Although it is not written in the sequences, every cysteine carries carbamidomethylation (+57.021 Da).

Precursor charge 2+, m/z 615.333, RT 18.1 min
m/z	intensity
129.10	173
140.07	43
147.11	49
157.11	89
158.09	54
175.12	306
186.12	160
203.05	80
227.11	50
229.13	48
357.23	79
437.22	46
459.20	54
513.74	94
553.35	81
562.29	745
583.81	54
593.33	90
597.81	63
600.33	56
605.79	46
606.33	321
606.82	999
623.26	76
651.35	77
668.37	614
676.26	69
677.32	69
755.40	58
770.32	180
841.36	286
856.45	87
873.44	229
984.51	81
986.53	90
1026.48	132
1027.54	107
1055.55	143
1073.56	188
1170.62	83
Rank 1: RSLPVDSTQAR, 99%
Molecular formula: C50H88N18O18 | Backbone bonds with an ion: 9 of 10 | Measured neutral mass: 1228.651 Da
Peak annotations:
| m/z | ion |
|---|---|
| 175.12 | y(1)+ |
| 562.29 | y(5)+ |
| 677.32 | y(6)+ |
| 873.44 | y(8)+ |
| 437.22 | y(8)++ |
| 986.53 | y(9)+ |
| 1073.56 | y(10)+ |
| 357.23 | b(3)+ |
| 553.35 | b(5)+ |
| 668.37 | b(6)+ |
| 755.40 | b(7)+ |
| 856.45 | b(8)+ |
| 984.51 | b(9)+ |
| 1055.55 | b(10)+ |
| 157.11 | y(1)-H2O+ |
| 158.09 | y(1)-NH3+ |
| 229.13 | y(2)-NH3+ |
| 227.11 | b(2)-NH3+ |
| 651.35 | b(6)-NH3+ |
| 606.33 | prec-H2O++ |
| 606.82 | prec-NH3++ |

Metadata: Experimental condition: run type: standard. Peptides were fragmented with HCD. Sample: chemically synthesised peptides.